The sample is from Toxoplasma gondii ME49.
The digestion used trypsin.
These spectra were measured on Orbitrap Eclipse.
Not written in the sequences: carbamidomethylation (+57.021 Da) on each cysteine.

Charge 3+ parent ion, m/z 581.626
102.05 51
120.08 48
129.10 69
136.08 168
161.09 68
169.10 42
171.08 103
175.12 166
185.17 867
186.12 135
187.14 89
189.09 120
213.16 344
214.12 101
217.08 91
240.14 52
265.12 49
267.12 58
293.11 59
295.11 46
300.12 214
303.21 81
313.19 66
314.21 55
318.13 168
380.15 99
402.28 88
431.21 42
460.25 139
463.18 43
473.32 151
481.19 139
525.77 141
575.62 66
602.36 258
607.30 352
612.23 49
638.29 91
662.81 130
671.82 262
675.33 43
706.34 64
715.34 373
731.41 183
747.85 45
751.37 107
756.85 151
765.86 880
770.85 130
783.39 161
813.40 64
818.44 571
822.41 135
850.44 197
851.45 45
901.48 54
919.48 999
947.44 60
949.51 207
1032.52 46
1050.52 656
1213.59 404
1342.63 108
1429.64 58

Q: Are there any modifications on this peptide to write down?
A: No, nothing to report.

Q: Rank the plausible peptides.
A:
  VLTSEYMTSEEAVKR, almost certain, 99%

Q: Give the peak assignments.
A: y8 (919.48), y13 2+ (765.86), a2 (185.17), y9 (1050.52), y7 (818.44), y10 (1213.59), y12 2+ (715.34), y10 2+ (607.30), b2 (213.16), y11 2+ (671.82), y5 (602.36), int TSE-H2O (300.12), y6 (731.41), int TSE (318.13), immonium Y (136.08), y1 (175.12), y13-H2O 2+ (756.85), y4 (473.32), y9 2+ (525.77), int TSEY (481.19), y8 2+ (460.25), y14 2+ (822.41), y11-H2O 2+ (662.81), int TS (189.09), y11 (1342.63), int TS-H2O (171.08), int SEY (380.15), int SE (217.08), y3 (402.28), y2 (303.21), int TS-CO (161.09), prec-H2O 3+ (575.62), y14-H2O 2+ (813.40), int EY (293.11), int YM-CO (267.12), b3 (314.21), y8-H2O (901.48), immonium E (102.05), int EY-CO (265.12), int YM (295.11), y9-H2O (1032.52), b6-H2O (675.33), int LTSE (431.21)